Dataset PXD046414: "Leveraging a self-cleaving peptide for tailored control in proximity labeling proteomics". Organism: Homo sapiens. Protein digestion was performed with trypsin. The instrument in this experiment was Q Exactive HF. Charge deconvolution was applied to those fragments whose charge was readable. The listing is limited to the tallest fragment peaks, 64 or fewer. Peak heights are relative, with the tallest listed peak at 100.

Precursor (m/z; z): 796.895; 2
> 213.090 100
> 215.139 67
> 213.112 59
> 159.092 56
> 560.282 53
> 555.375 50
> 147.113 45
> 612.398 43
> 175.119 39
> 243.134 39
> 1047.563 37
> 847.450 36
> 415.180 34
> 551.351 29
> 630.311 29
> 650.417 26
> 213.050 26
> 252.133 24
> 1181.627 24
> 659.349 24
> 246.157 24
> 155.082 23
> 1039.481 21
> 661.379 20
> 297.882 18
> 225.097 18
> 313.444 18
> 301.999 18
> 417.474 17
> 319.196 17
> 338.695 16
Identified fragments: y1 +K (147.113), y3 +TA (319.196), y6 +KDV (661.379), y8 +AD (847.450), y10 +SL (1047.563), b2 +LE (243.134), b4 +GD (415.180), a2 (215.139)
Call: LEGDMSLADKDVTAK 0.99
PTMs: none
Monoisotopic mass: 1591.7763 Da
Explained intensity: 28%
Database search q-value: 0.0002
Protein match: Protein AHNAK2 (AHNAK2, Q8IVF2)
Precursor neutral mass: 1591.775 Da
Residues whose order the peaks leave open: L1-E2, G3-D4, S6-L7, A8-D9, K10-V12, T13-A14